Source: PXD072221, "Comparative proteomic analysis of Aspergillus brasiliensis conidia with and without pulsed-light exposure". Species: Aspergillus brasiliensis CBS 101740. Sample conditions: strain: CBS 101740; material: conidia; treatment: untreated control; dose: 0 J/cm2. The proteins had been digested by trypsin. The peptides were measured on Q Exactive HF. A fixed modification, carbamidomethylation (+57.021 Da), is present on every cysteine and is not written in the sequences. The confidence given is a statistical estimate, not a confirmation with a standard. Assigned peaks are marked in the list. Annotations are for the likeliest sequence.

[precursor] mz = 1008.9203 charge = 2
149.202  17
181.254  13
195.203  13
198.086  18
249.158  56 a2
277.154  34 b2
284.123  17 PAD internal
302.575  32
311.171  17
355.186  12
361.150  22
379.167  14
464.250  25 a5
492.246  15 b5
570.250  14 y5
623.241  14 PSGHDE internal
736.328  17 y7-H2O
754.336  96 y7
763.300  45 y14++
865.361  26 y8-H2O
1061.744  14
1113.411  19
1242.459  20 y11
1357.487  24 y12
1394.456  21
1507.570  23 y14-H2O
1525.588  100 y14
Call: LYGSAPADEDDEPSGHDEL (confidence 0.90)
Mods: none
Intensity explained: 71%
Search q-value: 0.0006
Protein: Endoplasmic reticulum chaperone BIP (ASPBRDRAFT_25437, A0A1L9V1X6)
Position in protein: 654-672
Order not fixed by the main ion series: L1-Y2, G3-A5, P6-A7, E9-E12, P13-S14, G15-L19